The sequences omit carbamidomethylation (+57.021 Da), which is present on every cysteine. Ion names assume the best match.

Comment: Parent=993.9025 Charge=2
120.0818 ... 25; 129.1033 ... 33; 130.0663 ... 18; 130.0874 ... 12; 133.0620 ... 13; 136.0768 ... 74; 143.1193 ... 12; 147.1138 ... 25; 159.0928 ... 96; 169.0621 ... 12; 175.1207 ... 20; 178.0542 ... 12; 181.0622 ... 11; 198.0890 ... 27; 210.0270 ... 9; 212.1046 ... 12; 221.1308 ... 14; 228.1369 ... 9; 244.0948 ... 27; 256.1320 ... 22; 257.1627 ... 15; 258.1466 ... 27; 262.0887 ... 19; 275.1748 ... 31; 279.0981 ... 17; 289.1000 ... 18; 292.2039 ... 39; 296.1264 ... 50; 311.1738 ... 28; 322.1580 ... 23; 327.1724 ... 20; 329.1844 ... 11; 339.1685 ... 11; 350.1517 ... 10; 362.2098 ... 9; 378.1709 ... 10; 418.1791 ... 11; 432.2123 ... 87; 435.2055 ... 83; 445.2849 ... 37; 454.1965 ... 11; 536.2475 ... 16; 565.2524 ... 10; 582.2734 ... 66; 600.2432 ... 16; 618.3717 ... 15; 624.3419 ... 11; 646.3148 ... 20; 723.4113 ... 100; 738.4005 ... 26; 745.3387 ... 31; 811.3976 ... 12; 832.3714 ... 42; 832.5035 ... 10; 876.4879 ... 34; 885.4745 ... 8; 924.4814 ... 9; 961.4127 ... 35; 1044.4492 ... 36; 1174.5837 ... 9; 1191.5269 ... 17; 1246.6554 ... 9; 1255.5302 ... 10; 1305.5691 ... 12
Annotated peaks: [(147.1138, "y1"), (275.1748, "y2"), (435.2055, "y3"), (582.2734, "y4"), (745.3387, "y5"), (832.3714, "y6"), (961.4127, "y7"), (1255.5302, "y9"), (244.0948, "b3"), (129.1033, "y1-18"), (130.0874, "y1-17"), (257.1627, "y2-18"), (258.1466, "y2-17"), (418.1791, "y3-17"), (565.2524, "y4-17"), (1044.4492, "y8-64"), (1191.5269, "y9-64"), (1305.5691, "y10-64"), (169.0621, "b2-18"), (339.1685, "b4-18"), (454.1965, "b5-17"), (600.2432, "b6-18"), (228.1369, "internal-GGL"), (120.0818, "imm. F"), (136.0768, "imm. Y")]
Call: EGGLNM[Oxidation]NFM[Oxidation]ESYFCQK, confident
Modifications: oxidation on M6 and oxidation on M9 | Elemental formula: C84H123N21O29S3 | Matched intensity: 43% | Backbone bonds with an ion: 9 of 15 | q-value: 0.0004 | Protein match: Desmoglein-1 (DSG1, Q02413) | Residues: 686-701

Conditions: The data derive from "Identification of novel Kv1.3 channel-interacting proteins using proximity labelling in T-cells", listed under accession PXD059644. This one is from Homo sapiens. Experimental condition: strain: Jurkat clone E6-1; material: cells; medium: RPMI-1640 with 10% FBS. Digestion of the proteins employed trypsin. Instrument = Q Exactive. These are deconvoluted peaks, so an ion of higher charge, the precursor included, can appear at its 1+ m/z.